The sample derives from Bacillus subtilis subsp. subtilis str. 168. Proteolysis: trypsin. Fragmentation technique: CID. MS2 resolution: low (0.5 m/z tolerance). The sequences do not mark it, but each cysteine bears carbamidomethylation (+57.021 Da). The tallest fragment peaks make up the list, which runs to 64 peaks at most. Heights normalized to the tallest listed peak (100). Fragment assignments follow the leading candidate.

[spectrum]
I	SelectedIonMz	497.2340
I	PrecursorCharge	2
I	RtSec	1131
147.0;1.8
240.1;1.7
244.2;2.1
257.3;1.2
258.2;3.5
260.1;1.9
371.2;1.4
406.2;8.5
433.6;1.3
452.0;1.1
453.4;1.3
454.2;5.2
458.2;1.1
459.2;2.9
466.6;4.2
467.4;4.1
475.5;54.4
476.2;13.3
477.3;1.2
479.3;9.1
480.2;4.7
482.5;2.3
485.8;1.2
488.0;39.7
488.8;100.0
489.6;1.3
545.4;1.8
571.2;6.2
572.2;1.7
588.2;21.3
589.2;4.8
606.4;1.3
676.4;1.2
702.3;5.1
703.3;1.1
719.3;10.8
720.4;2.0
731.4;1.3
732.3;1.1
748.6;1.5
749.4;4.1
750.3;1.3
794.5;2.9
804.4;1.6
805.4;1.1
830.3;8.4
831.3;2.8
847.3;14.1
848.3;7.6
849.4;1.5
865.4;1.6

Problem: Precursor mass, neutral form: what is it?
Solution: (m/z − 1.00728) × 2 = 992.453 Da.

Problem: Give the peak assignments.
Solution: 406.2 y3 +MQK | 459.2 b4 | 588.2 b5 +E | 719.3 b6 +M | 847.3 b7 +Q | 258.2 y2-NH3 | 571.2 b5-NH3 | 702.3 b6-NH3 | 830.3 b7-NH3 | 488.0 precursor-H2O^2+ | 572.2 b5-NH3 isotope | 703.3 b6-NH3 isotope | 831.3 b7-NH3 isotope | 848.3 b7 isotope

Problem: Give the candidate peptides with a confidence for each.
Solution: (carb)-RGMAEMQK (prob. 0.85)